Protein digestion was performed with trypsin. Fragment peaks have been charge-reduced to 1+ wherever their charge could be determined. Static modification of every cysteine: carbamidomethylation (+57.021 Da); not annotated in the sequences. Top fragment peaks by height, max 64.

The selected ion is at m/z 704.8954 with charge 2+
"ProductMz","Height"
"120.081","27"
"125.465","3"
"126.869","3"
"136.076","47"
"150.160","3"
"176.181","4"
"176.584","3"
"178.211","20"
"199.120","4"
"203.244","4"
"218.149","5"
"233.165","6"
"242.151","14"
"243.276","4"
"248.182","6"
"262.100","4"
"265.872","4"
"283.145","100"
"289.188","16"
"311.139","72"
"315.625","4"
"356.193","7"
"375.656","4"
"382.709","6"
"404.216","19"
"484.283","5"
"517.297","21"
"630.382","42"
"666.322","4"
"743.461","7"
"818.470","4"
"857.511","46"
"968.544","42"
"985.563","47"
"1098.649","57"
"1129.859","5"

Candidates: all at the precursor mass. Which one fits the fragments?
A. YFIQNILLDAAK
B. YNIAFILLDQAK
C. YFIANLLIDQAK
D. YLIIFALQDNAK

A: YFIQNILLDAAK. The matched b and y ions number 11 for A, 1 for B, 4 for C and 1 for D.

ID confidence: 0.99
Peak annotations: 120.081 -> imm(F), 136.076 -> imm(Y), 218.149 -> y2, 242.151 -> internal IQ, 283.145 -> a2, 289.188 -> y3, 311.139 -> b2, 356.193 -> internal IQN, 404.216 -> y4, 484.283 -> y9-H2O²⁺, 517.297 -> y5, 630.382 -> y6, 666.322 -> b5, 743.461 -> y7, 857.511 -> y8, 968.544 -> y9-NH3, 985.563 -> y9, 1098.649 -> y10